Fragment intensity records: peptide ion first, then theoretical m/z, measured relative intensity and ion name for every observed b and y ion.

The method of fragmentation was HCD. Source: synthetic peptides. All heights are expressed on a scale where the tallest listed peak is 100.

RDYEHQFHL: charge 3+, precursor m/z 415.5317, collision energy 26
- 132.102 (12) "y1"
- 269.161 (6) "y2"
- 272.135 (5) "b2"
- 341.177 (6) "y5 2+"
- 351.154 (10) "b5 2+"
- 415.183 (21) "b6 2+"
- 416.229 (100) "y3"
- 435.199 (7) "b3"
- 487.230 (2) "y7 2+"
- 488.717 (11) "b7 2+"
- 544.288 (6) "y4"
- 544.743 (1) "y8 2+"
- 557.247 (11) "b8 2+"
- 564.241 (21) "b4"
- 681.347 (4) "y5"
- 701.300 (7) "b5"
- 829.359 (3) "b6"
- 976.427 (8) "b7"

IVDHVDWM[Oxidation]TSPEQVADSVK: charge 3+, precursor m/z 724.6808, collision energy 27
- 147.113 (5) "y1"
- 213.160 (3) "b2"
- 246.181 (1) "y2"
- 328.187 (1) "b3"
- 333.213 (3) "y3"
- 433.214 (4) "b7 2+"
- 448.240 (3) "y4"
- 465.246 (3) "b4"
- 486.753 (53) "y9 2+"
- 506.731 (16) "b8 2+"
- 519.277 (9) "y5"
- 530.269 (9) "y10 2+"
- 557.255 (10) "b9 2+"
- 564.314 (5) "b5"
- 600.771 (2) "b10 2+"
- 618.346 (9) "y6"
- 654.311 (1) "y12 2+"
- 679.341 (9) "b6"
- 746.404 (13) "y7"
- 827.383 (1) "b14 2+"
- 865.420 (15) "b7"
- 875.447 (9) "y8"
- 972.500 (100) "y9"
- 980.441 (1) "y17 2+"
- 1012.456 (12) "b8"
- 1013.465 (6) "b18 2+"
- 1059.532 (11) "y10"
- 1113.503 (5) "b9"
- 1160.579 (8) "y11"
- 1200.535 (7) "b10"

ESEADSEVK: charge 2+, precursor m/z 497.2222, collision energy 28
- 147.113 (57) "y1"
- 217.082 (12) "b2"
- 246.181 (31) "y2"
- 462.256 (52) "y4"
- 577.283 (84) "y5"
- 648.320 (100) "y6"
- 777.362 (36) "y7"

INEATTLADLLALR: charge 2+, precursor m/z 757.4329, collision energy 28
- 175.119 (13) "y1"
- 228.134 (57) "b2"
- 288.203 (14) "y2"
- 357.177 (48) "b3"
- 359.240 (31) "y3"
- 428.214 (19) "b4"
- 472.324 (17) "y4"
- 529.262 (11) "b5"
- 585.408 (24) "y5"
- 700.435 (39) "y6"
- 743.393 (10) "b7"
- 771.472 (100) "y7"
- 884.556 (48) "y8"
- 985.604 (60) "y9"
- 1086.652 (80) "y10"
- 1157.689 (36) "y11"
- 1286.731 (36) "y12"

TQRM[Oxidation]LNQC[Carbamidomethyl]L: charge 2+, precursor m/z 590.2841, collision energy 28
- 132.102 (8) "y1"
- 230.114 (16) "b2"
- 292.133 (100) "y2"
- 380.692 (13) "b6 2+"
- 386.215 (11) "b3"
- 420.191 (11) "y3"
- 444.721 (71) "b7 2+"
- 524.737 (43) "b8 2+"
- 533.250 (13) "b4"
- 646.334 (47) "b5"
- 760.377 (66) "b6"
- 794.354 (3) "y6"
- 888.436 (99) "b7"
- 950.455 (25) "y7"
- 1048.466 (5) "b8"

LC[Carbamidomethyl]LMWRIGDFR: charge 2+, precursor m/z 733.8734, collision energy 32
- 175.119 (7) "y1"
- 274.122 (8) "b2"
- 322.187 (100) "y2"
- 387.206 (6) "b3"
- 607.320 (2) "y5"
- 860.427 (2) "b6"
- 1145.559 (71) "b9"
- 1292.628 (2) "b10"

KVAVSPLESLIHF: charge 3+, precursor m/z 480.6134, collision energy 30
- 166.086 (4) "y1"
- 228.171 (2) "b2"
- 243.158 (2) "b5 2+"
- 265.160 (4) "y4 2+"
- 291.684 (16) "b6 2+"
- 299.208 (2) "b3"
- 303.145 (84) "y2"
- 308.676 (4) "y5 2+"
- 348.226 (2) "b7 2+"
- 373.198 (1) "y6 2+"
- 398.276 (14) "b4"
- 412.747 (2) "b8 2+"
- 416.229 (34) "y3"
- 456.263 (1) "b9 2+"
- 478.266 (19) "y8 2+"
- 485.308 (100) "b5"
- 521.782 (3) "y9 2+"
- 529.313 (12) "y4"
- 582.361 (30) "b6"
- 616.345 (55) "y5"
- 695.445 (34) "b7"
- 745.388 (63) "y6"
- 824.488 (5) "b8"
- 858.472 (10) "y7"
- 911.520 (4) "b9"
- 955.525 (2) "y8"
- 1024.604 (1) "b10"
- 1137.688 (1) "b11"

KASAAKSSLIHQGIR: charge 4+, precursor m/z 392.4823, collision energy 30
- 144.605 (2) "y2 2+"
- 175.119 (63) "y1"
- 200.139 (19) "b2"
- 237.145 (2) "y4 2+"
- 287.171 (3) "b3"
- 288.203 (43) "y2"
- 305.675 (70) "y5 2+"
- 337.530 (3) "y9 3+"
- 345.224 (52) "y3"
- 358.208 (9) "b4"
- 362.217 (30) "y6 2+"
- 365.549 (7) "b11 3+"
- 380.228 (12) "y10 3+"
- 403.907 (9) "y11 3+"
- 418.759 (17) "y7 2+"
- 422.748 (5) "b9 2+"
- 427.586 (15) "y12 3+"
- 429.246 (20) "b5"
- 456.597 (47) "y13 3+"
- 462.275 (39) "y8 2+"
- 473.283 (100) "y4"
- 479.290 (7) "b10 2+"
- 480.276 (90) "y14 3+"
- 505.791 (95) "y9 2+"
- 547.819 (6) "b11 2+"
- 557.341 (7) "b6"
- 569.838 (25) "y10 2+"
- 605.357 (11) "y11 2+"
- 610.342 (73) "y5"
- 640.875 (9) "y12 2+"
- 684.391 (3) "y13 2+"
- 723.426 (23) "y6"
- 836.510 (4) "y7"
- 1010.574 (5) "y9"

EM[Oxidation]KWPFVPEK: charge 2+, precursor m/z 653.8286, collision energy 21
- 147.113 (6) "y1"
- 277.085 (16) "b2"
- 373.208 (97) "y3"
- 405.180 (14) "b3"
- 472.277 (6) "y4"
- 589.307 (34) "y9 2+"
- 591.260 (36) "b4"
- 619.345 (4) "y5"
- 716.398 (100) "y6"
- 902.477 (56) "y7"
- 934.449 (38) "b7"
- 1030.572 (22) "y8"

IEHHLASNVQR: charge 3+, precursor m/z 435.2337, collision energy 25
- 175.119 (21) "y1"
- 243.134 (14) "b2"
- 303.178 (27) "y2"
- 315.672 (25) "b5 2+"
- 351.190 (41) "b6 2+"
- 380.193 (13) "b3"
- 402.246 (23) "y3"
- 451.728 (23) "b8 2+"
- 462.754 (34) "y8 2+"
- 517.252 (35) "b4"
- 531.284 (100) "y9 2+"
- 595.805 (70) "y10 2+"
- 603.321 (74) "y5"
- 674.358 (28) "y6"
- 787.442 (16) "y7"
- 924.501 (18) "y8"

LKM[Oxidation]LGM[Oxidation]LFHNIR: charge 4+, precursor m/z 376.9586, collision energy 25
- 175.119 (14) "y1"
- 195.114 (3) "b3 2+"
- 242.186 (7) "b2"
- 270.156 (24) "y4 2+"
- 280.167 (2) "b5 2+"
- 288.203 (8) "y2"
- 335.176 (2) "y8 3+"
- 343.690 (28) "y5 2+"
- 353.685 (2) "b6 2+"
- 368.530 (2) "b9 3+"
- 389.222 (7) "b3"
- 400.232 (30) "y6 2+"
- 402.246 (32) "y3"
- 421.883 (2) "y10 3+"
- 464.581 (100) "y11 3+"
- 473.750 (22) "y7 2+"
- 502.261 (31) "y8 2+"
- 539.305 (38) "y4"
- 558.803 (14) "y9 2+"
- 632.320 (7) "y10 2+"
- 686.373 (21) "y5"
- 696.368 (3) "y11 2+"
- 706.363 (5) "b6"
- 799.457 (7) "y6"
- 1003.514 (1) "y8"

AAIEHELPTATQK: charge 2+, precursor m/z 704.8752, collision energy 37
- 143.081 (14) "b2"
- 147.113 (39) "y1"
- 256.166 (27) "b3"
- 275.171 (22) "y2"
- 376.219 (37) "y3"
- 382.701 (1) "b7 2+"
- 385.208 (6) "b4"
- 431.227 (5) "b8 2+"
- 447.256 (18) "y4"
- 481.751 (3) "b9 2+"
- 512.775 (29) "y9 2+"
- 517.269 (5) "b10 2+"
- 522.267 (41) "b5"
- 548.304 (9) "y5"
- 567.793 (1) "b11 2+"
- 577.296 (8) "y10 2+"
- 633.838 (4) "y11 2+"
- 645.357 (97) "y6"
- 651.310 (100) "b6"
- 669.357 (2) "y12 2+"
- 758.441 (37) "y7"
- 764.394 (79) "b7"
- 861.446 (6) "b8"
- 887.483 (25) "y8"
- 962.494 (7) "b9"
- 1024.542 (19) "y9"
- 1033.531 (6) "b10"
- 1134.579 (2) "b11"
- 1153.585 (7) "y10"
- 1262.638 (1) "b12"

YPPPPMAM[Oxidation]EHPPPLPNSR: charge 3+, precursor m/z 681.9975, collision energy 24
- 175.119 (1) "y1"
- 261.123 (18) "b2"
- 358.176 (2) "b3"
- 390.722 (1) "y7 2+"
- 439.248 (6) "y8 2+"
- 473.247 (1) "y4"
- 584.252 (1) "b10 2+"
- 681.335 (3) "y12 2+"
- 683.383 (1) "y6"
- 780.436 (1) "y7"
- 795.382 (6) "y14 2+"
- 843.908 (15) "y15 2+"
- 877.489 (3) "y8"
- 892.435 (100) "y16 2+"
- 940.961 (1) "y17 2+"
- 1167.496 (1) "b10"

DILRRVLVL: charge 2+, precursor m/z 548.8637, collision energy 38
- 132.102 (17) "y1"
- 229.118 (17) "b2"
- 231.170 (18) "y2"
- 327.706 (19) "b5 2+"
- 342.202 (3) "b3"
- 377.240 (7) "b6 2+"
- 378.266 (4) "y6 2+"
- 433.782 (14) "b7 2+"
- 434.808 (35) "y7 2+"
- 483.316 (7) "b8 2+"
- 491.350 (100) "y8 2+"
- 599.424 (7) "y5"